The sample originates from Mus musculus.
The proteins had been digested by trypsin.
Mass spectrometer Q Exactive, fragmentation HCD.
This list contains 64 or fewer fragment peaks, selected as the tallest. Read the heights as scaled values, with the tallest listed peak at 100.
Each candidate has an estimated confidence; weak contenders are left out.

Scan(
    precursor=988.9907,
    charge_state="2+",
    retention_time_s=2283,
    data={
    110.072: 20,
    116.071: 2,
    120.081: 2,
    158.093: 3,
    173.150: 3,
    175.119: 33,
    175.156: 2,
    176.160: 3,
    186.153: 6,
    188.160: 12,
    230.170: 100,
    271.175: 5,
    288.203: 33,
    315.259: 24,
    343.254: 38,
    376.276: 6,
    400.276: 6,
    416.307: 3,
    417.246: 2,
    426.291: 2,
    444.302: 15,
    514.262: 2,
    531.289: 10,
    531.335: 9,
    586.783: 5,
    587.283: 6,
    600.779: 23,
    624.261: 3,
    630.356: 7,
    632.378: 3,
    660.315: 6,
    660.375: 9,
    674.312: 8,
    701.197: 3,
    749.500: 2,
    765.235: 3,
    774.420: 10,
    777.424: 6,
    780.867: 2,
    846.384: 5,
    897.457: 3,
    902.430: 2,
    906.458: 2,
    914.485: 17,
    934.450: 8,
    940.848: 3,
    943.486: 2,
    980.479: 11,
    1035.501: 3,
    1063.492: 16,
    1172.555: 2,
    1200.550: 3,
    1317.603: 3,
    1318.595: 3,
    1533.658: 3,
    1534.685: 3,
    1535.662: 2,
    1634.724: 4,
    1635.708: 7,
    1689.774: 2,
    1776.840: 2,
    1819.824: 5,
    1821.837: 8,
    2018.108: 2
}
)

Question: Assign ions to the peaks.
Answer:
- 175.119: y1 +R
- 288.203: y2 +L
- 417.246: y3 +E
- 531.289: y4 +N
- 630.356: y5 +V
- 777.424: y6 +F
- 914.485: y7 +H
- 1317.603: y10 +NC(cam)E
- 1634.724: y13 +TSE
- 343.254: b1 +(tmt)-L
- 444.302: b2 +T
- 531.335: b3 +S
- 660.375: b4 +E
- 774.420: b5 +N
- 934.450: b6 +C(cam)
- 1063.492: b7 +E
- 1200.550: b8 +H
- 600.779: b8++
- 674.312: b9++ +F
- 780.867: b11++ +VN
- 1689.774: b12 +E
- 158.093: y1-NH3
- 271.175: y2-NH3
- 514.262: y4-NH3
- 897.457: y7-NH3
- 426.291: b2-H2O
- 315.259: a1
- 416.307: a2
- 632.378: a4
- 906.458: a6
- 1035.501: a7
- 1172.555: a8
- 980.479: p-NH3++
- 110.072: imm(H)
- 120.081: imm(F)
- 230.170: cleaved tag

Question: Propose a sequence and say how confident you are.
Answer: (tmt)-LTSENC(cam)EHFVNELR
Probability correct: 0.99

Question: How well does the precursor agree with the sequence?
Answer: m/z (calc) = 988.9885; error = +2.2 ppm.

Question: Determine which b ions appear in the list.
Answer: b1, b2, b3, b4, b5, b6, b7, b8, b9, b11 and b12.

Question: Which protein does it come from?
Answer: Phospholipase A and acyltransferase 3 (Plaat3, Q8R3U1), residues 108 to 121.

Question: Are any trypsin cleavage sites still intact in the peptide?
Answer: None were missed.